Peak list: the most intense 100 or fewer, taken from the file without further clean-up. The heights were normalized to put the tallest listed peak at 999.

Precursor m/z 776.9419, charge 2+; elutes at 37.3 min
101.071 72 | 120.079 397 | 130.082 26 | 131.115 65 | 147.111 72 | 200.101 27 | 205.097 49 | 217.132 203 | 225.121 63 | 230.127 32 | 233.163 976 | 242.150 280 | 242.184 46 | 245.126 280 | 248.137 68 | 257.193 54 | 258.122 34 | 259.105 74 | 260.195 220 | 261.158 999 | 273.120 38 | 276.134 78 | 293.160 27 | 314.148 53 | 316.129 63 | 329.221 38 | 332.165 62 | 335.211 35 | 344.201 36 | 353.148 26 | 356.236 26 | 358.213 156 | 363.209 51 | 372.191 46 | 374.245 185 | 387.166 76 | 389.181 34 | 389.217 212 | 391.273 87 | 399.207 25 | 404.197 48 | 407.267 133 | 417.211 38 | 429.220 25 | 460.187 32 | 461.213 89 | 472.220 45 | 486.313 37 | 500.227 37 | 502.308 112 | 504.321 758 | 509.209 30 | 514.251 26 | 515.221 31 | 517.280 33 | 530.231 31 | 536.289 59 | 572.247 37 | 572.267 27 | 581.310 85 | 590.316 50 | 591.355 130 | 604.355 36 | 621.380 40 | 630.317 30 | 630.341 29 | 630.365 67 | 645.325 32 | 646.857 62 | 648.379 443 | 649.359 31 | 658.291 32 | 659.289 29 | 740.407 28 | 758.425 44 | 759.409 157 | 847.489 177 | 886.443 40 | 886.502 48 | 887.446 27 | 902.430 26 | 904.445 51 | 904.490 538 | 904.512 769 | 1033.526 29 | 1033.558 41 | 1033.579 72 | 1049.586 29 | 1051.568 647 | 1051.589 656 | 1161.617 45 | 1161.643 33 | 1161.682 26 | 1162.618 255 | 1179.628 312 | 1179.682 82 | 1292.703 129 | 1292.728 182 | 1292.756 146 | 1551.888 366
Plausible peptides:
* MEKIFVRLEM[+15.9949]KI: 99%
Mods: oxidation on M10; Bonds covered: 7 of 11; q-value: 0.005; Organism: Homo sapiens; Measured neutral mass: 1551.869 Da
Fragment ions: imm F (120.079); y2-H2O (242.184); y2 (260.195); b3 (389.181); y3-H2O (389.217); y8-H2O^2 (517.280); y4 (536.289); b5 (649.359); b7-H2O (886.502); b7 (904.512); y8-H2O (1033.579); y8 (1051.589); y10 (1292.756)

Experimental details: Source organism: Homo sapiens. Sample conditions: run type: fraction series; strain: IHW09023; material: HLA-homozygous B lymphoblastoid cells; medium: RPMI with 15% fetal bovine serum and sodium pyruvate; extract: HLA-DQ-bound peptides (SPVL3 antibody affinity eluate); fraction: RP-HPLC fraction 25. Which protease was used? None; the peptides were measured undigested. The experiment used TripleTOF 5600 as its mass spectrometer.